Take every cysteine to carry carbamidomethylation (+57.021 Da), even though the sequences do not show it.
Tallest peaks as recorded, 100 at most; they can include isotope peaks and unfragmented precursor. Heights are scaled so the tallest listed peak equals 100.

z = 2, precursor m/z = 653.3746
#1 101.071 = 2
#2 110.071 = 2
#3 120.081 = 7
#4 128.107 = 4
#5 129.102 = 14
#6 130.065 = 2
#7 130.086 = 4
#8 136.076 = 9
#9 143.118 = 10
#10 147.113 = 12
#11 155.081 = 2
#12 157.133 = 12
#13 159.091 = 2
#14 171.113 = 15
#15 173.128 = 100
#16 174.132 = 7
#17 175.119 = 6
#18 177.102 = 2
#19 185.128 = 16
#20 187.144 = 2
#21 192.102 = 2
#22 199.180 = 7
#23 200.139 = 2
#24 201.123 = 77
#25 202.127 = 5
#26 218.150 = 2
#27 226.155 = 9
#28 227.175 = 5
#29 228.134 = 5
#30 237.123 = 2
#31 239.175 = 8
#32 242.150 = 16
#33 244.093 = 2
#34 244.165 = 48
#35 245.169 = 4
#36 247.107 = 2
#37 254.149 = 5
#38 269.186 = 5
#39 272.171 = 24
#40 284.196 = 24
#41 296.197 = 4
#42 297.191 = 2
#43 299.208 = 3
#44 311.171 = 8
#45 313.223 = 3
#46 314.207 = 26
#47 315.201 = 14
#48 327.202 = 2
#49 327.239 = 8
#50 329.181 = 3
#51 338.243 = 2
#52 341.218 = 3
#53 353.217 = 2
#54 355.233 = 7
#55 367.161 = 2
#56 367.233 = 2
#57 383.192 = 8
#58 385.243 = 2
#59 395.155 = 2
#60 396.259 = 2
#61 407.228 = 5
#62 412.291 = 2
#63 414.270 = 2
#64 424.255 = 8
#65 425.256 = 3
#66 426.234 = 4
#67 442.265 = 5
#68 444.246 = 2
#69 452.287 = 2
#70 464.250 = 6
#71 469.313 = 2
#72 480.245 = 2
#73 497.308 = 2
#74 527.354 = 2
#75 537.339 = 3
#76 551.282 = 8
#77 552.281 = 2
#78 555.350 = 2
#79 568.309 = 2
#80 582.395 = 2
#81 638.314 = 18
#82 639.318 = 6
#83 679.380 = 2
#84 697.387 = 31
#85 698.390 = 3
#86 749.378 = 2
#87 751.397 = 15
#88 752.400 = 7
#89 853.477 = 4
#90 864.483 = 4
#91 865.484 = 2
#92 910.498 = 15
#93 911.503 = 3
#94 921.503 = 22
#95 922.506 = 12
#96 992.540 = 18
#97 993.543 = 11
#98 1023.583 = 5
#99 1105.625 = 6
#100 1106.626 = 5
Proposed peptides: {"SIIAGLISSGYPK": "99%"}
Mods: none | Molecular formula: C60H100N14O18 | Monoisotopic mass: 1304.7340 Da | Bonds covered: 11 of 12 | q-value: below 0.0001 | Protein's organism: Aliivibrio salmonicida | Stretches of unproven order: S1-I2
Fragment matches:
- y1, 147.11
- y2, 244.17
- y3, 407.23
- y4, 464.25
- y5, 551.28
- y6, 638.31
- y7, 751.40
- y8, 864.48
- y9, 921.50
- y10, 992.54
- y11, 1105.63
- b2, 201.12
- b3, 314.21
- b4, 385.24
- b5, 442.27
- b6, 555.35
- y1-H2O, 129.10
- y1-NH3, 130.09
- y2-H2O, 226.16
- b3-H2O, 296.20
- b4-H2O, 367.23
- b5-H2O, 424.26
- b6-H2O, 537.34
- a2, 173.13
- a5, 414.27
- a6, 527.35
- internal IA-CO, 157.13
- internal IA, 185.13
- internal II-CO, 199.18
- internal II, 227.18
- internal IAG, 242.15
- internal IIAG, 355.23
- internal SSGY, 395.16
- imm Y, 136.08
- a2 iso1, 174.13
- b2 iso1, 202.13
- y2 iso1, 245.17
- b5-H2O iso1, 425.26
- y5 iso1, 552.28
- y6 iso1, 639.32
- y7 iso1, 752.40
- y8 iso1, 865.48
- y9 iso1, 922.51
- y10 iso1, 993.54
- y11 iso1, 1106.63
Likely interfering peptide: GLLLGGVPGVEPAK, charge 2, m/z 653.89; its peaks: b2 171.11, y2 218.15, b3 284.20, y3 315.20, y4 444.25, y7 697.39, y9 853.48, y10 910.50, y11 1023.58

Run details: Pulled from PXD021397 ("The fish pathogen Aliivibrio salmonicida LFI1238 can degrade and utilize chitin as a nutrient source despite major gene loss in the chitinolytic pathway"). Sample origin: Aliivibrio salmonicida LFI1238. Cultures in minimal medium with 1% beta-chitin harvested at mid-exponential phase; supernatant, pellet and chitin-bound fractions; BugBuster lysis, TCA precipitation, short SDS-gel cleanup, in-gel trypsin digestion, C18 ZipTip; label-free LC-MS/MS on Q Exactive. Conditions of this sample: strain: LFI1238; medium: minimal medium with 1% beta-chitin as sole carbon source; time: mid-exponential phase. The enzyme used for digestion was trypsin. Recorded with HCD fragmentation (instrument: Q Exactive).